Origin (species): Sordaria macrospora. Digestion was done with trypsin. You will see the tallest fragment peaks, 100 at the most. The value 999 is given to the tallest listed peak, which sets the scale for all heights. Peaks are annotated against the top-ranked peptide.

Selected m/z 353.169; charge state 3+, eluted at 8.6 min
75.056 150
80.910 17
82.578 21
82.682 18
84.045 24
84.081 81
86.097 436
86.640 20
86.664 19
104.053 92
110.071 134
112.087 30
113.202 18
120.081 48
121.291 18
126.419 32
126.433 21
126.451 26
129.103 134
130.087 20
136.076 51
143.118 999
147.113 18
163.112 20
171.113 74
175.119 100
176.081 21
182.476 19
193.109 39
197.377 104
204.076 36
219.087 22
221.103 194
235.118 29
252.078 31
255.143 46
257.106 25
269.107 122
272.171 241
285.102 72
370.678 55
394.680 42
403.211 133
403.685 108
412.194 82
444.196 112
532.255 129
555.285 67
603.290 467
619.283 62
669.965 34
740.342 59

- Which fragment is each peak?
  84.045 immonium E-H2O, 86.097 immonium L/I, 104.053 immonium M, 110.071 immonium H, 112.087 immonium R-NH3, 143.118 a2, 171.113 b2, 175.119 y1, 255.143 y2-NH3, 257.106 internal-M[+15.9949]H-CO, 272.171 y2, 285.102 internal-M[+15.9949]H, 370.678 y6^2, 403.211 y3, 412.194 y7-CH4SO^2, 444.196 y7^2, 532.255 y4, 603.290 y5

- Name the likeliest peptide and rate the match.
  GIM[+15.9949]HAEMPR (99%)

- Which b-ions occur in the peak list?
  b2.

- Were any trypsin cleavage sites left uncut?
  None were missed.